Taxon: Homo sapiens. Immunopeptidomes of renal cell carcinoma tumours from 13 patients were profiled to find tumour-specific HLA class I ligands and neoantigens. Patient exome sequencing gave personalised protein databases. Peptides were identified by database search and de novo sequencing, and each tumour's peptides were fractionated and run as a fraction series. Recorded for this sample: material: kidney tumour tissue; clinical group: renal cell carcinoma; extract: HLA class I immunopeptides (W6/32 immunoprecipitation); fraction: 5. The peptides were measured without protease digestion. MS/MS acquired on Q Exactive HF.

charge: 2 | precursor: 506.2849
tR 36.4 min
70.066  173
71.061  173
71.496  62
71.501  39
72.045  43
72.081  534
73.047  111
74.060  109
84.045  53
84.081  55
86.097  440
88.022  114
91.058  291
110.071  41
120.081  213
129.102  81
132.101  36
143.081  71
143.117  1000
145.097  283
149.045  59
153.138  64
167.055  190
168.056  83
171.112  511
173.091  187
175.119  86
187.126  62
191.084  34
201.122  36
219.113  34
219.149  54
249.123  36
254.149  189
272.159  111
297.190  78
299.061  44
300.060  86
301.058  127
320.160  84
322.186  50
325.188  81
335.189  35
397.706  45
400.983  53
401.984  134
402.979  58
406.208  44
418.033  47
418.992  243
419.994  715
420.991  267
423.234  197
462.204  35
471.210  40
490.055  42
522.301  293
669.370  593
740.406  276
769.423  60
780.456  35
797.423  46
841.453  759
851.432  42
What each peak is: y1 +R = 175.119 | y2 +F = 322.186 | y3 +T = 423.234 | y4 +V = 522.301 | y5 +F = 669.370 | y5++ = 335.189 | y6 +A = 740.406 | y7 +T = 841.453 | b2 +AV = 171.112 | b3 +T = 272.159 | y3-NH3 = 406.208 | b3-H2O = 254.149 | b4-H2O = 325.188 | a2 = 143.117 | int(TA-CO) = 145.097 | int(TA) = 173.091 | int(VT) = 201.122 | int(AF) = 219.113 | int(TF) = 249.123 | int(TAF) = 320.160 | Imm-V = 72.081 | Imm-T = 74.060 | Imm-F = 120.081
Assignment: AVTAFVTFR (prob. 0.99)
Modifications: none | Elemental formula: C48H74N12O12 | Error: +0.3 ppm | Intensity explained: 56% | Bond coverage: 7 of 8 | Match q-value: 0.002 | Taxon: Homo sapiens